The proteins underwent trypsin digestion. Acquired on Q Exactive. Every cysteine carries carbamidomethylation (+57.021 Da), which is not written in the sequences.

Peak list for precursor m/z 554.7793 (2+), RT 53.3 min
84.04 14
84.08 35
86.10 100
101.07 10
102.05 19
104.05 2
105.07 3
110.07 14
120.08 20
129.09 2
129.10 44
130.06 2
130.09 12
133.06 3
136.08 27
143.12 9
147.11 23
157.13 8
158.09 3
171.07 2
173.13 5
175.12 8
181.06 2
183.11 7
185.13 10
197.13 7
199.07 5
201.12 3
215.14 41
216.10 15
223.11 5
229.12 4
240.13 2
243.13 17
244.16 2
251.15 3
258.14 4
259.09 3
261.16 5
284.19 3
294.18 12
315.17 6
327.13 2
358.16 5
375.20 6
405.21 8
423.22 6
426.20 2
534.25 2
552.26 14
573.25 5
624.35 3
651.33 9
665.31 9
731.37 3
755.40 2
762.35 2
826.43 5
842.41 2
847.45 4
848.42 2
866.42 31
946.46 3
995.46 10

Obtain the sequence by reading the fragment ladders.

The precursor sits at m/z 554.7793 with charge 2+, so the neutral mass is 1107.544 Da.

With water plus a proton (19.018) as the starting point, the y ladder from the C-terminus reads:
y1 147.11: +128.09 = K
y2 294.18: +147.07 = F
y3 423.22: +129.04 = E
y4 552.26: +129.04 = E
y5 651.33: +99.07 = V
y7 866.42: +215.09 = a gap that fits N + T, or Q + S (order open)
y8 995.46: +129.04 = E
Remaining mass between the last y ion and MH+: 113.09 = L/I

Sequence with mass gaps: LE<215.09>VEEFK. L = Leu or Ile.

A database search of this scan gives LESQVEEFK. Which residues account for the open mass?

215.09 Da is SQ, whose residues add up to 215.091.
The peptide's calculated mass is 1107.545 Da.

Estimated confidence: almost certain, 99%
Peak labels: 84.04 immonium E-H2O | 84.08 immonium K-NH3 | 86.10 immonium L/I | 101.07 immonium Q | 102.05 immonium E | 120.08 immonium F | 129.10 y1-H2O | 130.09 y1-NH3 | 147.11 y1 | 201.12 internal VE-CO | 215.14 a2 | 216.10 internal SQ | 229.12 internal VE | 243.13 b2 | 259.09 internal EE | 294.18 y2 | 315.17 internal SQV | 358.16 internal VEE | 405.21 y3-H2O | 423.22 y3 | 534.25 y4-H2O | 552.26 y4 | 651.33 y5 | 866.42 y7 | 995.46 y8